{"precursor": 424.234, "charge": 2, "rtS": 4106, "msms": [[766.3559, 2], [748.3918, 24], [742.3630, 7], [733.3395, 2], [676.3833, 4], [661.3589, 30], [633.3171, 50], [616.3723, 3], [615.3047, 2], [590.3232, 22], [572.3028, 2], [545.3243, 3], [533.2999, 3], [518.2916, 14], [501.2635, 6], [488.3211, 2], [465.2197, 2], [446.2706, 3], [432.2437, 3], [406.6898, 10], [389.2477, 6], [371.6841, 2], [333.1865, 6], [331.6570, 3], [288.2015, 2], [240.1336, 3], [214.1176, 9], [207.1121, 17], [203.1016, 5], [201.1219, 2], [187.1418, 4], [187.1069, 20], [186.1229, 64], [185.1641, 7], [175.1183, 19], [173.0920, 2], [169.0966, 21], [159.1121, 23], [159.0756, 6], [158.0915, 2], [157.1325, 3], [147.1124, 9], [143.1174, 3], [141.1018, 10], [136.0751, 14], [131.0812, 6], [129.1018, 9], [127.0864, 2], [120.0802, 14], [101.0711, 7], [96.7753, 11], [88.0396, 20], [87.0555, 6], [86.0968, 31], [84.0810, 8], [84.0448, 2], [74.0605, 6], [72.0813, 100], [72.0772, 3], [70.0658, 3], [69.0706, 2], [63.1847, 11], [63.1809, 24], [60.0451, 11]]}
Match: VSAGSLASR - 99%
Modified residues: none; Elemental formula: C34H62N12O13; Backbone bonds with an ion: 7 of 8; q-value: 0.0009
Fragment matches:
V immonium	72.0813
L/I immonium	86.0968
y7	661.3589
y8	748.3918
a2	159.1121
y6	590.3232
b2-H2O	169.0966
b2	187.1069
y1	175.1183
S immonium	60.0451
y3	333.1865
int SA	159.0756
int SA-CO	131.0812
y4	446.2706
b3-H2O	240.1336
y5	533.2999
int SL	201.1219
y1-NH3	158.0915

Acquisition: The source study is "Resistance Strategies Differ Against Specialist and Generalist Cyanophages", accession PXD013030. Proteins were digested with trypsin. Instrument and fragmentation method: Q Exactive, HCD.